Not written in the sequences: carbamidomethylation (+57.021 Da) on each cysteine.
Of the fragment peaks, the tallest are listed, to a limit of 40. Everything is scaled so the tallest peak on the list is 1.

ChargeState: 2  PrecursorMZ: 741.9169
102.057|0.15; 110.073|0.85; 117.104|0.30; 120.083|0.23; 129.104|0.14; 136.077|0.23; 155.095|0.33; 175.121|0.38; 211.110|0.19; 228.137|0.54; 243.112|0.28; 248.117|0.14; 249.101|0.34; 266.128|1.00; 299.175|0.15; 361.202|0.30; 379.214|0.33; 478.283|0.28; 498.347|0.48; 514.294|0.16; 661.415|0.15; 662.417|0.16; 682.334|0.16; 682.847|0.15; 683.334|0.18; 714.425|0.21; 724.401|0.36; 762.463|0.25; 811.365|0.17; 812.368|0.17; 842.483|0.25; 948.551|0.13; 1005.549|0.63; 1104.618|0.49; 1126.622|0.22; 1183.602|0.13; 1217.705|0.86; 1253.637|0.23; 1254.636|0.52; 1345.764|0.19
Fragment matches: y(1) at 175.121; y(6) at 714.425; y(7) at 842.483; y(8) at 1005.549; y(9) at 1104.618; y(10) at 1217.705; y(11) at 1345.764; b(2) at 266.128; b(3) at 379.214; b(4) at 478.283; b(2)-18 at 248.117; b(2)-17 at 249.101; b(3)-18 at 361.202; imm. E at 102.057; imm. H at 110.073; imm. Y at 136.077
Call: HQLVYQSPELLR, probability 95%
Formula: C67H107N19O19; Calculated monoisotopic mass: 1481.7991 Da; Precursor error: +13.6 ppm; Bonds covered: 7 of 11; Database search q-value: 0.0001; Protein: Cof-type HAD-IIB family hydrolase (RAK27_16610, A0AAW9K9L6); Protein positions: 99-110

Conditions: Recorded for this sample: material: bacterial cells; medium: meat simulation medium; time: exponential growth phase. For digestion, trypsin was used. The peptide ions were fragmented by HCD; the mass spectrometer was Q Exactive HF-X.